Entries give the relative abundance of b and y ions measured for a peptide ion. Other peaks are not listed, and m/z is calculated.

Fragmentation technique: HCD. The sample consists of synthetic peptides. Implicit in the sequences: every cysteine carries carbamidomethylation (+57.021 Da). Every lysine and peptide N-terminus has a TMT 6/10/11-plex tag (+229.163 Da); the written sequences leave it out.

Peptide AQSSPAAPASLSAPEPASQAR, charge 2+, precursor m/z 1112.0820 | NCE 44
175.1190|41.99 y_1
246.1561|11.00 y_2
301.2073|100.00 b_1
374.2146|7.00 y_3
429.2659|89.99 b_2
461.2467|11.00 y_4
516.2979|62.01 b_3
532.2838|3.00 y_5
603.3300|62.01 b_4
629.3365|87.01 y_6
700.3827|5.00 b_5
758.3792|2.00 y_7
771.4199|49.00 b_6
842.4570|34.01 b_7
855.4319|23.00 y_8
926.4690|11.00 y_9
939.5097|2.00 b_8
1010.5468|3.00 b_9
1013.5010|12.00 y_10
1097.5789|4.00 b_10
1126.5851|4.00 y_11
1210.6630|2.00 b_11
1213.6172|5.00 y_12
1284.6543|3.00 y_13
1381.7070|17.00 y_14
1452.7441|4.00 y_15
1523.7812|2.00 y_16
1620.8340|8.00 y_17
1707.8661|2.00 y_18
1794.8981|2.00 y_19

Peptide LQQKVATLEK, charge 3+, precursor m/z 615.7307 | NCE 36
343.2543|55.57 b_1
376.2757|66.65 y_1
471.3128|29.64 b_2
478.8183|85.21 b_4^2
505.3183|48.14 y_2
528.3525|100.00 b_5^2
563.8711|100.00 b_6^2
599.3714|14.82 b_3
614.3949|66.65 b_7^2
618.4024|37.04 y_3
623.9104|25.93 y_7^2
670.9370|29.64 b_8^2
687.9397|37.04 y_8^2
719.4501|70.36 y_4
735.4583|51.86 b_9^2
751.9689|81.49 y_9^2
790.4872|85.21 y_5
889.5556|37.04 y_6
1055.6978|3.70 b_5
1126.7349|3.70 b_6
1227.7825|3.70 b_7

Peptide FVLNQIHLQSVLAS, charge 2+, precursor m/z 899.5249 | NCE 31
377.2386|7.41 b_1
476.3070|8.64 b_2
541.3214|100.00 b_7^2
548.3115|1.23 y_10^2
589.3911|7.41 b_3
597.8635|60.50 b_8^2
604.3301|2.47 y_6
661.8928|96.29 b_9^2
703.4340|8.64 b_4
705.4088|87.65 b_10^2
754.9430|38.28 b_11^2
811.4850|46.92 b_12^2
831.4926|33.33 b_5
847.0035|20.98 b_13^2
854.4730|6.17 y_8
944.5767|45.68 b_6
1081.6356|14.82 b_7
1194.7196|4.94 b_8
1322.7782|1.23 b_9

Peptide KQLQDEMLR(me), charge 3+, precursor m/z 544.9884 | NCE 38
189.1346|100.00 y_1
217.1332|3.00 y_3^2
294.2177|15.00 b_1^2
302.2187|7.00 y_2
358.2470|26.00 b_2^2
414.7890|17.00 b_3^2
433.2592|14.00 y_3
478.8183|16.00 b_4^2
536.3318|85.01 b_5^2
562.3018|37.01 y_4
600.8531|99.02 b_6^2
666.3733|47.00 b_7^2
677.3287|15.00 y_5
715.4867|2.00 b_2
722.9153|13.00 b_8^2
805.3873|14.00 y_6
918.4713|10.00 y_7
1046.5299|10.00 y_8